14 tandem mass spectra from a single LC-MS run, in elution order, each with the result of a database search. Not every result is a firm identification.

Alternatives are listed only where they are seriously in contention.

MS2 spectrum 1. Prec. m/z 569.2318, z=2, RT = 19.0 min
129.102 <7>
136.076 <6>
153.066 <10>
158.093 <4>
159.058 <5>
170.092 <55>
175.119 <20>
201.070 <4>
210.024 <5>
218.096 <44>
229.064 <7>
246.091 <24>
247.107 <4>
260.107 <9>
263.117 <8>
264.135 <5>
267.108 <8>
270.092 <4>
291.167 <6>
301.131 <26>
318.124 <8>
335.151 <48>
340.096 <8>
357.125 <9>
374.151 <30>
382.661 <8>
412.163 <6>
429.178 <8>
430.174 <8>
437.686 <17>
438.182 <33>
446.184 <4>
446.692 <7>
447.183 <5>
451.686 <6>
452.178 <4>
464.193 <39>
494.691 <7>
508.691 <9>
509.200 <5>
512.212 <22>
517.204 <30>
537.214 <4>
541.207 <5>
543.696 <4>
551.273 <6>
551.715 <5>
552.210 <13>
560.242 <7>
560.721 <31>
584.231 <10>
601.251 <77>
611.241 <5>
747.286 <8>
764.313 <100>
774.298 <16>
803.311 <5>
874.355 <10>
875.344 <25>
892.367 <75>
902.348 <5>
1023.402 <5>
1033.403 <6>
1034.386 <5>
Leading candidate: NMQYHEC(cam)R
Assignment confidence: very high, 99%
Alternatives: -
Fragment ions: 764.313 y5; 601.251 y4; 892.367 y6; 335.151 y2; 218.096 a2; 464.193 y3; 438.182 y6-NH3++; 560.721 parent-NH3++; 374.151 b3; 301.131 y4++; 875.344 y6-NH3; 246.091 b2; 512.212 y7++; 175.119 y1; 437.686 y6-H2O++; 874.355 y6-H2O; 584.231 y4-NH3; 260.107 MQ internal; 357.125 b3-NH3; 267.108 HE internal; 382.661 y5++; 747.286 y5-NH3; 430.174 YHE internal; 318.124 y2-NH3; 446.692 y6++; 229.064 b2-NH3; 412.163 YHE-H2O internal; 136.076 Imm-Y; 803.311 b6; 158.093 y1-NH3; 446.184 y3-H2O; 537.214 b4

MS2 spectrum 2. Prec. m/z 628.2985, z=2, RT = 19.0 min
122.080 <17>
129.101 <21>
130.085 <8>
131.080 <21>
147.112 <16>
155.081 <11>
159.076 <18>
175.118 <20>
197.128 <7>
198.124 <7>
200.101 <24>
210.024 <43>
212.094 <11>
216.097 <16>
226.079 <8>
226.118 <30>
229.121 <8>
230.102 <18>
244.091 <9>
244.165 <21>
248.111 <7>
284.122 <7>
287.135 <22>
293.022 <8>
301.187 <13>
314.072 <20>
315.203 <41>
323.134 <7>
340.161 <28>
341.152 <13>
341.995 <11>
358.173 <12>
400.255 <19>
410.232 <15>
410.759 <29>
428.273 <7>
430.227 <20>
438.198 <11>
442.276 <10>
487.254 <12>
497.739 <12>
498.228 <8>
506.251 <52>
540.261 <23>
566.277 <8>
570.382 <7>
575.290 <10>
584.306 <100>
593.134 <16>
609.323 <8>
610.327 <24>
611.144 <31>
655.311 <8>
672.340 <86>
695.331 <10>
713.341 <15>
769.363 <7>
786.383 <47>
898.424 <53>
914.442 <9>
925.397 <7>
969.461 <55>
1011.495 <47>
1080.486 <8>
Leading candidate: SAQAGQEPGPGEK
Assignment confidence: very high, 99%
Alternatives: -
Fragment ions: 584.306 y6; 969.461 y10; 898.424 y9; 340.161 b4-H2O; 540.261 y11-H2O++; 287.135 b3; 129.101 y1-H2O; 131.080 a2; 430.227 y4; 159.076 b2; 147.112 y1; 713.341 y7; 341.152 b4-NH3; 358.173 b4; 487.254 y5; 438.198 PGPGE internal; 695.331 y7-H2O; 1080.486 y11-NH3; 130.085 y1-NH3; 769.363 b8; 284.122 EPG internal

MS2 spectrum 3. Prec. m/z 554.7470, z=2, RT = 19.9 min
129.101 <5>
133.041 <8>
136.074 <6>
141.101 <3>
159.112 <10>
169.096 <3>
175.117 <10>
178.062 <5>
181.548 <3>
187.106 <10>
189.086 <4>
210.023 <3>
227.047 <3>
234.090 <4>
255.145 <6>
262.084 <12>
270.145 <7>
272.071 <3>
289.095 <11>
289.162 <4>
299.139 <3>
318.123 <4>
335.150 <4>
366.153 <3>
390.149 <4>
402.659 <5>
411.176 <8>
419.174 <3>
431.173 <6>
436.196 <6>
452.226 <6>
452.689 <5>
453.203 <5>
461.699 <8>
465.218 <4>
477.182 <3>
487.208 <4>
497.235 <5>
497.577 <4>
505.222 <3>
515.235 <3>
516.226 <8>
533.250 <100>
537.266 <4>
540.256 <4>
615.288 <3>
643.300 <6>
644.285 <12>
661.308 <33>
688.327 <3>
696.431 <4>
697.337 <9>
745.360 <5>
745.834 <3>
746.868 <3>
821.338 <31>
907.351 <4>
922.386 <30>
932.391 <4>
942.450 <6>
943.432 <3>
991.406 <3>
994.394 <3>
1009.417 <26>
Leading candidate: VSTC(cam)QPTC(cam)R
Assignment confidence: very high, 99%
Alternatives: -
Fragment ions: 533.250 y4; 661.308 y5; 821.338 y6; 922.386 y7; 1009.417 y8; 262.084 TC(cam) internal; 644.285 y5-NH3; 289.095 C(cam)Q internal; 175.117 y1; 159.112 a2; 187.106 b2; 133.041 Imm-C(cam); 516.226 y4-NH3; 461.699 y7++; 411.176 y6++; 270.145 b3-H2O; 436.196 y3; 643.300 y5-H2O; 452.689 y7-H2O++; 402.659 y6-NH3++; 189.086 ST internal; 335.150 y2; 318.123 y2-NH3; 234.090 TC(cam)-CO internal; 515.235 y4-H2O; 991.406 y8-H2O; 169.096 b2-H2O; 419.174 y3-NH3

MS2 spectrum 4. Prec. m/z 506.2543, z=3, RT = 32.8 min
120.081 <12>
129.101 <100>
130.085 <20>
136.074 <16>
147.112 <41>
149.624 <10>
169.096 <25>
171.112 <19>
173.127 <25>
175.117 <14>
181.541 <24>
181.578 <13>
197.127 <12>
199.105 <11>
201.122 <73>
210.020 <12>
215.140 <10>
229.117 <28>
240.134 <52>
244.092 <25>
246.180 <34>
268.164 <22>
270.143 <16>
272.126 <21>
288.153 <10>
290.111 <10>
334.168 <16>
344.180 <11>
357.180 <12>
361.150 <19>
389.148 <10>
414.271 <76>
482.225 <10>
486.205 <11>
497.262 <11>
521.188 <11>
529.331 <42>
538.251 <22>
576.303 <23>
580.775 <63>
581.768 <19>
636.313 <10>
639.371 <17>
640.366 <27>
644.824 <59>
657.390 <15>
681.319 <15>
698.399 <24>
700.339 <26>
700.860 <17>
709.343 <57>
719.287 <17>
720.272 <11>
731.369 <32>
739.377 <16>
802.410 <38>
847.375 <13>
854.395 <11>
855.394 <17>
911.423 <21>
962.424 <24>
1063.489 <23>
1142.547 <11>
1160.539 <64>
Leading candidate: VEKPTC(cam)AN(-nh3)GYPAVK
Assignment confidence: moderate, 70%
Alternatives: -
Fragment ions: 129.101 y1-H2O; 414.271 y4; 201.122 a2; 1160.539 y11; 580.775 y11++; 644.824 y12++; 709.343 y13++; 147.112 y1; 802.410 y8; 246.180 y2; 731.369 y7; 229.117 b2; 700.339 y13-H2O++; 169.096 PA internal; 962.424 y9; 1063.489 y10; 268.164 PAV internal; 130.085 y1-NH3; 171.112 AV internal; 136.074 Imm-Y; 1142.547 y11-H2O; 636.313 y12-NH3++; 389.148 AN(-nh3)GY internal

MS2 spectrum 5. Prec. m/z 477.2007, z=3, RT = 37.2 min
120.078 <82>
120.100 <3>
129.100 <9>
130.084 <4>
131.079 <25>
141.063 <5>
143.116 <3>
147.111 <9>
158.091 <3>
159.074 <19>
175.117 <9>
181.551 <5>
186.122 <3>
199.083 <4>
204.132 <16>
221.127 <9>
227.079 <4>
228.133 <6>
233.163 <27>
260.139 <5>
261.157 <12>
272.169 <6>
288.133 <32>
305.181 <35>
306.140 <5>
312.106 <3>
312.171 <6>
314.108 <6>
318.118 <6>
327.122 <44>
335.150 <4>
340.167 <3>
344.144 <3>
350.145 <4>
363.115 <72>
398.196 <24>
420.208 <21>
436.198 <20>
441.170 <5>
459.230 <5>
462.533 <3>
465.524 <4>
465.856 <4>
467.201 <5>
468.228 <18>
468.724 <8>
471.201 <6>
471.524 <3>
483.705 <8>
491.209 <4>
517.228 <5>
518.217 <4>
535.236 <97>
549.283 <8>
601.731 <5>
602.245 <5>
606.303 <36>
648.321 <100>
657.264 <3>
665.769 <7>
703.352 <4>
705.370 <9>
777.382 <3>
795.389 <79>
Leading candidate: VQC(cam)SPDVGLTC(cam)R with a calcium ion in place of two protons (+37.947 Da) (unlocalised)
Assignment confidence: low, 40%
Alternatives: -
Fragment ions: 606.303 y5; 436.198 y3; 705.370 y6; 175.117 y1; 549.283 y4; 665.769 y11++; 471.201 parent-H2O+++; 318.118 y2-NH3; 228.133 b2; 601.731 y10++; 335.150 y2; 471.524 parent-NH3+++; 158.091 y1-NH3

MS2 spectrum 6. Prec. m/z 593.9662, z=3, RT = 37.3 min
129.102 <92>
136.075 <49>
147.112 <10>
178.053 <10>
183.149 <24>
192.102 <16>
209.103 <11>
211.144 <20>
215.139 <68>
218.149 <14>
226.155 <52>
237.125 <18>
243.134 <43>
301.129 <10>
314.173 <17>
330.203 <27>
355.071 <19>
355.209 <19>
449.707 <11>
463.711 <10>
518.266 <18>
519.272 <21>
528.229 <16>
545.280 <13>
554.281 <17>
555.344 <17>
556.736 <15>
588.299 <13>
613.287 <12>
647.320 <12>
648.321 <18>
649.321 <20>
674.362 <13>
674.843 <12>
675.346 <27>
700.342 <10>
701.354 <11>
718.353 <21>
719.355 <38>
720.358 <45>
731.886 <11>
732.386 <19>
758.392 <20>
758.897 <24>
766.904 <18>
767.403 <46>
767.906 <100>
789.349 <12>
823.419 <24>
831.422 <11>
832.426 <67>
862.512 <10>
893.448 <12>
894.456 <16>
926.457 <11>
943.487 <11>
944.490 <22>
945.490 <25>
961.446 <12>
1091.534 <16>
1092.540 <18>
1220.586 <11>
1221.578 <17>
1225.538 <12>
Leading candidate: YTC(cam)HVQHEGLPKPLT
Assignment confidence: moderate, 65%
Alternatives: -
Fragment ions: 215.139 y2-H2O; 136.075 Imm-Y; 330.203 y3; 758.897 y13++ isotope; 758.392 y13++; 237.125 a2; 555.344 y5; 528.229 b8++; 556.736 b9++; 588.299 parent-NH3+++; 789.349 b6; 1225.538 b10

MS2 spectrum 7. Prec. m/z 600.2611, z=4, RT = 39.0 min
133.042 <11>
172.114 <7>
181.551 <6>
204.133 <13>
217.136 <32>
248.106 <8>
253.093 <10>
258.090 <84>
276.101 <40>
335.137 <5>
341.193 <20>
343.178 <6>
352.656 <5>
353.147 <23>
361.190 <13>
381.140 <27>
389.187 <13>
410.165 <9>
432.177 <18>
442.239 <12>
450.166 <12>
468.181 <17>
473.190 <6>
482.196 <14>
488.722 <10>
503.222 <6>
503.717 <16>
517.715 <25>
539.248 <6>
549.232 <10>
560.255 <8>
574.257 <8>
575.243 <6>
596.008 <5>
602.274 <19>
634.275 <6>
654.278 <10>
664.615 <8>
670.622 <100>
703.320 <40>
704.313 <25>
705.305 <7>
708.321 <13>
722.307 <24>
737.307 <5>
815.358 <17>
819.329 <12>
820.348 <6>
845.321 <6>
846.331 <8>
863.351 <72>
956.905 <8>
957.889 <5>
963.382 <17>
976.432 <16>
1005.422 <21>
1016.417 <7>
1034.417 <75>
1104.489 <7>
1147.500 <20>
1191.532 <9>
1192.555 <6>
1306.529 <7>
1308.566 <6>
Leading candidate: GSMIPN(-nh3)GESVHDSGAIC(cam)TC(cam)THGK
Assignment confidence: moderate, 70%
Alternatives: -
Fragment ions: 670.622 y19+++; 258.090 b3-H2O; 863.351 y7; 276.101 b3; 703.320 y6; 381.140 PN(-nh3)GE internal; 722.307 y13++; 1005.422 y19++; 341.193 y3; 602.274 y5; 432.177 y7++; 815.358 y15++; 976.432 y8; 708.321 y20+++; 204.133 y2; 361.190 a4; 389.187 b4; 442.239 y4; 133.042 Imm-C(cam); 253.093 HD internal; 488.722 y8++; 1191.532 y11; 248.106 a3; 956.905 y18++; 846.331 y7-NH3; 1104.489 y10; 1306.529 y12; 596.008 parent-NH3++++

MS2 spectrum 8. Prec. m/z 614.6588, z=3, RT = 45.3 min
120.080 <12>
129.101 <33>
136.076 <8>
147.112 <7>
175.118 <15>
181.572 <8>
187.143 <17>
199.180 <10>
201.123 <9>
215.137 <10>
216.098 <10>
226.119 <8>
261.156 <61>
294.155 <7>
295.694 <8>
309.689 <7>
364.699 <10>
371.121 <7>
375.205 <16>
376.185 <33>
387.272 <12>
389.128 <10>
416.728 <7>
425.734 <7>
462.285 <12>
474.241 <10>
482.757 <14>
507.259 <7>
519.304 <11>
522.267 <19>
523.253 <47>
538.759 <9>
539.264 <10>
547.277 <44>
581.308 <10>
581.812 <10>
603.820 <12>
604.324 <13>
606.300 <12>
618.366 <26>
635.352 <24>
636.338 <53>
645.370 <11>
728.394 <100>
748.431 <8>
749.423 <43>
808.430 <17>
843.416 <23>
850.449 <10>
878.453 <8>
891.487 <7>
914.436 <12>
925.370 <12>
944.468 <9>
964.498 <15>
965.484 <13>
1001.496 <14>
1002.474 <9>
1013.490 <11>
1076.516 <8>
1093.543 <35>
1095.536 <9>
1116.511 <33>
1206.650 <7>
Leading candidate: KPVHGVMTNEIIFN(deam)NK
Assignment confidence: high, 85%
Alternatives: KPVHGVMTNEIIFNNK as its M+1 isotope - very low, 10%
The 1 Da shift has two readings: isotope or deamidation.
Fragment ions (best match): 261.156 y2; 636.338 y5; 523.253 y4; 547.277 b10++; 749.423 b7; 1093.543 b10; 129.101 y1-H2O; 376.185 y3; 618.366 b6; 375.205 b7++; 964.498 b9; 482.757 b9++; 604.324 b11++ isotope; 462.285 b4; 120.080 Imm-F; 603.820 b11++; 519.304 b5; 850.449 b8; 539.264 b10-NH3++ isotope; 474.241 b9-NH3++; 216.098 TN internal; 538.759 b10-NH3++; 1076.516 b10-NH3; 878.453 y7; 1206.650 b11; 147.112 y1; 294.155 VHG internal; 309.689 b6++; 416.728 b8-H2O++; 425.734 b8++

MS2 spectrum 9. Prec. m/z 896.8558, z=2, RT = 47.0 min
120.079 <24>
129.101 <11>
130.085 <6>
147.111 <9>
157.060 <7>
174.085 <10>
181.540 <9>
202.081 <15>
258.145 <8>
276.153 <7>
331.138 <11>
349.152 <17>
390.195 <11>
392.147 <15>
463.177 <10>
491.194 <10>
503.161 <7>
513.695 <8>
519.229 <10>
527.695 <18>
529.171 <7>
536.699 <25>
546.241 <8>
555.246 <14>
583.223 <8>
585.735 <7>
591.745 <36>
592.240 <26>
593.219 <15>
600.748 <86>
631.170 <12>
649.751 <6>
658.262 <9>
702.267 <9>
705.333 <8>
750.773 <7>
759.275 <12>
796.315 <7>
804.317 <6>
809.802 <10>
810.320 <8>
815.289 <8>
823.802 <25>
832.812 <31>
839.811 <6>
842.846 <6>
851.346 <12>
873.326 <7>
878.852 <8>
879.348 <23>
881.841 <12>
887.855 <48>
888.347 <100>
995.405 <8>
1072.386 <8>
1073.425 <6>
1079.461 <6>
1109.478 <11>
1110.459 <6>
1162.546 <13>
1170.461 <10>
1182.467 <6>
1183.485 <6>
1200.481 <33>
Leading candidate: NSFEDPC(cam)SLSVENEK, carrying a calcium ion in place of two protons (+37.947 Da) at an undetermined site
Assignment confidence: high, 90%
Alternatives: -
Fragment ions: 888.347 parent-NH3++; 887.855 parent-H2O++; 120.079 Imm-F; 349.152 b3; 202.081 b2; 1162.546 y10; 631.170 b5; 129.101 y1-H2O; 390.195 y3; 331.138 b3-H2O; 174.085 a2; 658.262 y11++; 147.111 y1; 258.145 y2-H2O; 705.333 y6; 796.315 y13++; 276.153 y2; 130.085 y1-NH3; 649.751 y11-NH3++

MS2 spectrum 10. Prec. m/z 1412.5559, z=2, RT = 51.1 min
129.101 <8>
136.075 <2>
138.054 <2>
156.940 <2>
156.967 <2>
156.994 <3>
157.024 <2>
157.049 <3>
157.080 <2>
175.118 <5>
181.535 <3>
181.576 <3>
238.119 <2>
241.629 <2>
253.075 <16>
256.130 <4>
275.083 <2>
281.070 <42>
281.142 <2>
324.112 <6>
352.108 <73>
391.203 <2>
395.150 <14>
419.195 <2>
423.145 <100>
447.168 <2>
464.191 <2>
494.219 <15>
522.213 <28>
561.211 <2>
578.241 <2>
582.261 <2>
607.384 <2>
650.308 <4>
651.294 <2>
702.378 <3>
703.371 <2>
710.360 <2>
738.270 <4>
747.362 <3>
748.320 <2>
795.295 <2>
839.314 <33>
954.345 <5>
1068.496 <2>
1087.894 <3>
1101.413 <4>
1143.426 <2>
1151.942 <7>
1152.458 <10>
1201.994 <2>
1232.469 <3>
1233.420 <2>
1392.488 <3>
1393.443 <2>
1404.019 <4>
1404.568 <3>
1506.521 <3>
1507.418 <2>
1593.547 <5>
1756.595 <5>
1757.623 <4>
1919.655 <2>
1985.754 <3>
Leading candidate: C(pyrocam)HAAVKPGTYYSNC(cam)MFDTC(cam)NC(cam)ER
Assignment confidence: moderate, 75%
Alternatives: -
Fragment ions: 423.145 b4; 352.108 b3; 281.070 b2; 839.314 y6; 522.213 b5; 253.075 a2; 494.219 a5; 395.150 a4; 1151.942 y18++; 324.112 a3; 954.345 y7; 1756.595 y13; 1593.547 y12; 175.118 y1; 256.130 PGT internal; 650.308 b6; 1404.019 parent-NH3++; 738.270 y5; 1101.413 y8; 1232.469 y9; 1392.488 y10; 1506.521 y11; 1087.894 y17++; 747.362 b7; 1919.655 y14; 578.241 y4; 447.168 y3-NH3; 136.075 Imm-Y; 464.191 y3; 1068.496 b10; 1143.426 y18-NH3++; 238.119 PGT-H2O internal; 419.195 PGTY internal; 561.211 y4-NH3; 651.294 b12-NH3++; 275.083 NC(cam) internal

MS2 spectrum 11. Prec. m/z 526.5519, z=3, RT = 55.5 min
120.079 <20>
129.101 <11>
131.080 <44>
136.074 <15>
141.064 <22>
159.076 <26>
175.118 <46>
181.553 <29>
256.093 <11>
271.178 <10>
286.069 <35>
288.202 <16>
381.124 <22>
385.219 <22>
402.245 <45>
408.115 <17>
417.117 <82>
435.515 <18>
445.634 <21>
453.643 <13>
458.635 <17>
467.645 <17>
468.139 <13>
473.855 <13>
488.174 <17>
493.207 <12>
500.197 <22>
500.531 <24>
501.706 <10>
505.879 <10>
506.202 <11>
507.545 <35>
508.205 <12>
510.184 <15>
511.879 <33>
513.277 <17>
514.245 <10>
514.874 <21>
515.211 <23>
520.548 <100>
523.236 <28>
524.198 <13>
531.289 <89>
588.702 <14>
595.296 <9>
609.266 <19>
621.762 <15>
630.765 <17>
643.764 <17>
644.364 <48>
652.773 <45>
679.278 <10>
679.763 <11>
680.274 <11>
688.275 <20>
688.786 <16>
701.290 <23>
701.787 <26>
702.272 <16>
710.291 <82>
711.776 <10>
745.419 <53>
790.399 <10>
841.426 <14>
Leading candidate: GTDSGDFDTLENLR and a calcium ion in place of two protons (+37.947 Da), position not fixed by the fragments
Assignment confidence: high, 90%
Alternatives: -
Fragment ions: 520.548 parent-H2O+++; 531.289 y4; 710.291 y12++; 745.419 y6; 644.364 y5; 175.118 y1; 402.245 y3; 652.773 y11++; 131.080 a2; 507.545 y13+++; 523.236 y8++; 701.787 y12-H2O++ isotope; 159.076 b2; 701.290 y12-H2O++; 141.064 b2-H2O; 385.219 y3-NH3; 120.079 Imm-F; 609.266 y10++; 435.515 y11+++; 643.764 y11-H2O++; 513.277 y4-H2O; 288.202 y2; 256.093 b3-H2O; 271.178 y2-NH3

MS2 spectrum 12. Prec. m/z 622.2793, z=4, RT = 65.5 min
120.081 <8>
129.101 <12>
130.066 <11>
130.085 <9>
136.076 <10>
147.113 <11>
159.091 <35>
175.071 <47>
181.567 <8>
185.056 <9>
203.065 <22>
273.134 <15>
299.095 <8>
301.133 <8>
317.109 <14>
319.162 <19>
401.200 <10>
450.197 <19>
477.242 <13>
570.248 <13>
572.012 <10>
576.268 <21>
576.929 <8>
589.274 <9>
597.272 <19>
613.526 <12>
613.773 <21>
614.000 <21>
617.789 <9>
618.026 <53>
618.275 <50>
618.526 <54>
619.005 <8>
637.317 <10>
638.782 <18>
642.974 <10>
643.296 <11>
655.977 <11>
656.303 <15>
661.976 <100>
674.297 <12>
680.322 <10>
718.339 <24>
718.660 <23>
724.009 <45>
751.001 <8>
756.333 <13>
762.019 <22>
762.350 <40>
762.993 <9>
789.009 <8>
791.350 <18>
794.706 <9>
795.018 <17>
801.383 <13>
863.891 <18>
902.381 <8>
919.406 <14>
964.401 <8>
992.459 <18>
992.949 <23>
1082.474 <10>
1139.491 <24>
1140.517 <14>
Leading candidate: DSFRVFC(cam)NFTAGGETC(cam)LYPDK as its M+2 isotope
Assignment confidence: low, 45%
Alternatives: DSFRVFC(cam)N(deam)FTAGGETC(cam)LYPDK as its M+1 isotope - very low, 10%
The 1 Da shift has two readings: isotope or deamidation.
Fragment ions (best match): 175.071 a2; 1139.491 y10; 203.065 b2; 597.272 y11-NH3++; 656.303 y12++; 570.248 y10++; 129.101 y1-H2O; 147.113 y1; 1082.474 y9; 136.076 Imm-Y; 185.056 b2-H2O; 130.085 y1-NH3; 120.081 Imm-F

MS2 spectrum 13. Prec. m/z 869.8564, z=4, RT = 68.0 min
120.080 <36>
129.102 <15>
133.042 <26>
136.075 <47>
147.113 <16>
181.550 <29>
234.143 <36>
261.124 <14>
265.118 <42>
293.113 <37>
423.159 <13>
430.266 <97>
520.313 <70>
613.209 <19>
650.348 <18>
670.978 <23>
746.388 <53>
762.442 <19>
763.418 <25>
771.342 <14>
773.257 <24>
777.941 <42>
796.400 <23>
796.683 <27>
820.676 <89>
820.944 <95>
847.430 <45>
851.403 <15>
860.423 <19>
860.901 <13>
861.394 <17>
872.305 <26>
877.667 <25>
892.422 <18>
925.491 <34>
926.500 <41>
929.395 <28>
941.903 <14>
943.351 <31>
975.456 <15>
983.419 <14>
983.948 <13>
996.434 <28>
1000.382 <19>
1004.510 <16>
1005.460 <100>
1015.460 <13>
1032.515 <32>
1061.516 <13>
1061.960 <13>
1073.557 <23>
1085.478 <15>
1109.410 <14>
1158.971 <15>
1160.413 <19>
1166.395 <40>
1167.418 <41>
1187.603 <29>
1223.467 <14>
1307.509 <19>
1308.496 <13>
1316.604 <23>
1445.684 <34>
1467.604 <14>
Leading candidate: AC(cam)EDHC(cam)VAGC(cam)FC(cam)PEGTVLDDIGQTGC(cam)VPVSK with a calcium ion in place of two protons (+37.947 Da) (unlocalised)
Assignment confidence: low, 40%
Alternatives: -
Fragment ions: 1005.460 y19++; 430.266 y4; 746.388 y7; 847.430 y8; 1166.395 b20++; 234.143 y2; 120.080 Imm-F; 1032.515 y10; 943.351 b8; 133.042 Imm-C(cam); 872.305 b7; 1160.413 b10; 613.209 b5; 892.422 y17++; 147.113 y1; 1085.478 y20++; 129.102 y1-H2O

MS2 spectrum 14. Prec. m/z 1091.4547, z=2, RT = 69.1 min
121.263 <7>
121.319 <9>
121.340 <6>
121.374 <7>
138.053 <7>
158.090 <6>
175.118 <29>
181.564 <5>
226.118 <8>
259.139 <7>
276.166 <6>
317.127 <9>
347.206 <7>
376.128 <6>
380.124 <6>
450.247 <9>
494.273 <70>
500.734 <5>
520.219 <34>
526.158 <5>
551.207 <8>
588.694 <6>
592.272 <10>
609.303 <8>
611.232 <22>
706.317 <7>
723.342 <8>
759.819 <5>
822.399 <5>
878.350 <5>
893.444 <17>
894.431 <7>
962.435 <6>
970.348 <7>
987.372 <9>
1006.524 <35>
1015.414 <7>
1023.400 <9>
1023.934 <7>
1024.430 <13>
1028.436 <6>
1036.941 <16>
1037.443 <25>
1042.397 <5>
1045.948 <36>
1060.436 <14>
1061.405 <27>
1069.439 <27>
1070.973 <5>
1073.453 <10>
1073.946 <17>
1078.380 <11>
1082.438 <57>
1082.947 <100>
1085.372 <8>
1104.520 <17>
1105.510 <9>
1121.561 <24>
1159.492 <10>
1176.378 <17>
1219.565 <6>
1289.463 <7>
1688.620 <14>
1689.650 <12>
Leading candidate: VC(cam)GLC(cam)GNFDDIAVNDFATR with a calcium ion in place of two protons (+37.947 Da) (unlocalised)
Assignment confidence: high, 90%
Alternatives: -
Fragment ions: 1082.947 parent-NH3++; 494.273 y4; 1082.438 parent-H2O++; 1006.524 y9; 175.118 y1; 1176.378 b10; 893.444 y8; 1688.620 b15; 592.272 y5-NH3; 1159.492 y10; 1023.400 b9; 317.127 b3; 609.303 y5; 723.342 y6; 1289.463 b11; 706.317 y6-NH3; 259.139 y2-NH3; 347.206 y3; 276.166 y2; 158.090 y1-NH3; 822.399 y7; 759.819 y13-NH3++

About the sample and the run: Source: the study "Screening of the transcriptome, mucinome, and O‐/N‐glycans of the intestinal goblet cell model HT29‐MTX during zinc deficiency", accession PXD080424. The origin of the sample is Homo sapiens. Enzyme: trypsin. MS2 spectra: HCD, acquired on Orbitrap Eclipse.